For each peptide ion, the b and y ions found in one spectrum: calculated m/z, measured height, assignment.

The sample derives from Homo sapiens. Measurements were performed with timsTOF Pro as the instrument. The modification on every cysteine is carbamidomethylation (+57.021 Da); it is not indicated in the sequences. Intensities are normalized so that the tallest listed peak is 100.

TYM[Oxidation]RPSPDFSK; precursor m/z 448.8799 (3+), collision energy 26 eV
Masse 777.378 Int. 37 <y7>
Masse 752.340 Int. 46 <b6>
Masse 680.325 Int. 47 <y6>
Masse 665.308 Int. 23 <b5>
Masse 622.292 Int. 85 <y10(2+)>
Masse 593.293 Int. 51 <y5>
Masse 568.255 Int. 27 <b4>
Masse 540.761 Int. 100 <y9(2+)>
Masse 496.240 Int. 64 <y4>
Masse 467.243 Int. 100 <y8(2+)>
Masse 381.213 Int. 91 <y3>
Masse 333.157 Int. 74 <b5(2+)>
Masse 234.145 Int. 43 <y2>

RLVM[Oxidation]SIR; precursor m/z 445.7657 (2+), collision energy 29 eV
Masse 734.423 Int. 100 <y6>
Masse 716.412 Int. 41 <b6>
Masse 621.339 Int. 34 <y5>
Masse 603.328 Int. 47 <b5>
Masse 522.270 Int. 23 <y4>
Masse 516.296 Int. 7 <b4>
Masse 375.235 Int. 30 <y3>
Masse 369.261 Int. 57 <b3>
Masse 288.203 Int. 93 <y2>
Masse 270.192 Int. 63 <b2>

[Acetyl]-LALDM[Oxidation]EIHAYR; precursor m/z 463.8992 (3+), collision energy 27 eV
Masse 1163.551 Int. 17 <y9>
Masse 1050.467 Int. 14 <y8>
Masse 788.405 Int. 41 <y6>
Masse 731.328 Int. 12 <b6>
Masse 659.362 Int. 36 <y5>
Masse 617.798 Int. 38 <y10(2+)>
Masse 582.279 Int. 27 <y9(2+)>
Masse 546.278 Int. 100 <y4>
Masse 526.758 Int. 49 <b9(2+)>
Masse 525.737 Int. 31 <y8(2+)>
Masse 468.224 Int. 38 <y7(2+)>
Masse 455.250 Int. 24 <b4>
Masse 409.219 Int. 44 <y3>
Masse 340.223 Int. 25 <b3>
Masse 338.182 Int. 31 <y2>
Masse 273.643 Int. 54 <y4(2+)>
Masse 227.139 Int. 49 <b2>

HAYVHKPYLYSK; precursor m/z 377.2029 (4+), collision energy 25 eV
Masse 770.408 Int. 28 <y6>
Masse 608.294 Int. 29 <b5>
Masse 555.298 Int. 27 <b9(2+)>
Masse 510.292 Int. 28 <y4>
Masse 498.756 Int. 23 <b8(2+)>
Masse 471.235 Int. 54 <b4>
Masse 417.224 Int. 11 <b7(2+)>
Masse 397.208 Int. 12 <y3>
Masse 372.167 Int. 100 <b3>
Masse 234.145 Int. 31 <y2>
Masse 209.103 Int. 17 <b2>

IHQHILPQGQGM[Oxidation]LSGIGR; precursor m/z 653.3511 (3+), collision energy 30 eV
Masse 1216.610 Int. 43 <y12>
Masse 1209.649 Int. 19 <b11>
Masse 1152.627 Int. 23 <b10>
Masse 1119.557 Int. 19 <y11>
Masse 1024.569 Int. 32 <b9>
Masse 991.499 Int. 27 <y10>
Masse 967.547 Int. 33 <b8>
Masse 934.477 Int. 35 <y9>
Masse 922.981 Int. 30 <y17(2+)>
Masse 854.452 Int. 8 <y16(2+)>
Masse 839.489 Int. 13 <b7>
Masse 807.414 Int. 11 <b15(2+)>
Masse 806.419 Int. 23 <y8>
Masse 790.422 Int. 37 <y15(2+)>
Masse 749.397 Int. 33 <y7>
Masse 742.436 Int. 100 <b6>
Masse 678.846 Int. 26 <b12(2+)>
Masse 665.351 Int. 30 <y13(2+)>
Masse 629.352 Int. 71 <b5>
Masse 608.809 Int. 79 <y12(2+)>
Masse 605.328 Int. 42 <b11(2+)>
Masse 602.362 Int. 69 <y6>
Masse 576.817 Int. 65 <b10(2+)>
Masse 560.282 Int. 68 <y11(2+)>
Masse 516.268 Int. 71 <b4>
Masse 512.788 Int. 59 <b9(2+)>
Masse 496.253 Int. 35 <y10(2+)>
Masse 489.278 Int. 35 <y5>
Masse 484.277 Int. 38 <b8(2+)>
Masse 467.742 Int. 24 <y9(2+)>
Masse 420.248 Int. 32 <b7(2+)>
Masse 402.246 Int. 26 <y4>
Masse 379.209 Int. 15 <b3>
Masse 371.722 Int. 36 <b6(2+)>
Masse 345.224 Int. 36 <y3>
Masse 301.685 Int. 21 <y6(2+)>
Masse 251.150 Int. 34 <b2>
Masse 245.143 Int. 38 <y5(2+)>
Masse 232.140 Int. 24 <y2>